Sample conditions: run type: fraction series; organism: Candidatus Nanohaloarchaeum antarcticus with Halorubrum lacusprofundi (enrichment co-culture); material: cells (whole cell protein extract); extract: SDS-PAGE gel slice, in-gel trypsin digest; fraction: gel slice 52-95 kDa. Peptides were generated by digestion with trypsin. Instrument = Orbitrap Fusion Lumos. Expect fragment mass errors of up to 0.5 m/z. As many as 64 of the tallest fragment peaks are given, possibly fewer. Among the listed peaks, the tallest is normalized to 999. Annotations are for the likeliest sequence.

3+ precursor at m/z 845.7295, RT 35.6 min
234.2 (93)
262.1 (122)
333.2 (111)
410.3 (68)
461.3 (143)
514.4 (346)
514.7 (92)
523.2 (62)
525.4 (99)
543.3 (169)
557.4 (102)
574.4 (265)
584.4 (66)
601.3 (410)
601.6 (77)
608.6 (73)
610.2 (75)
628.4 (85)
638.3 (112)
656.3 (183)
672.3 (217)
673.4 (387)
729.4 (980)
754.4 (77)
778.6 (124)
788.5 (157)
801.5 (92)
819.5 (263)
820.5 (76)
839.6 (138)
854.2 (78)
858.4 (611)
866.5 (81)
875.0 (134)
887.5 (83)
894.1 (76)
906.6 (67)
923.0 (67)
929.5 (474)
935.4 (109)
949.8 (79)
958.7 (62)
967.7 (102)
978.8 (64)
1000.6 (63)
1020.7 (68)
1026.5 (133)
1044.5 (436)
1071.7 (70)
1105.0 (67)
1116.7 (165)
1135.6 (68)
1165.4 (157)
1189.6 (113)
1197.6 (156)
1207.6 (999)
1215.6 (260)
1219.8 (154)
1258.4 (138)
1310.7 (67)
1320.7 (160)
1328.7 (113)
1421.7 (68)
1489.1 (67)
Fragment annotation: 514.4 is y5+; 601.3 is y6+ +S; 672.3 is y7+ +A; 729.4 is y8+ +G; 858.4 is y9+ +E; 929.5 is y10+ +A; 1044.5 is y11+ +D; 1207.6 is y12+ +Y; 1320.7 is y13+ +I; 1421.7 is y14+ +T; 262.1 is b2+ +NF; 333.2 is b3+ +A; 461.3 is b4+ +Q; 574.4 is b5+ +L; 673.4 is b6+ +V; 788.5 is b7+ +D; 1000.6 is b9+ +PD; 1215.6 is b11+ +NT; 1328.7 is b12+ +I; 839.6 is b15++ +YDA; 584.4 is y6-NH3+; 1026.5 is y11-H2O+; 1189.6 is y12-H2O+; 923.0 is y18-H2O++; 557.4 is b5-NH3+; 1197.6 is b11-H2O+; 1310.7 is b12-H2O+; 234.2 is a2+
Sequence: NFAQLVDPDNTIYDAEGASPNGAR
Estimated confidence: 99%
Modified residues: none; Calculated monoisotopic mass: 2534.1674 Da; Precursor mass error: -0.3 ppm; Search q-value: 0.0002; Stretches of unproven order: N1-F2, P8-D9, P20-R24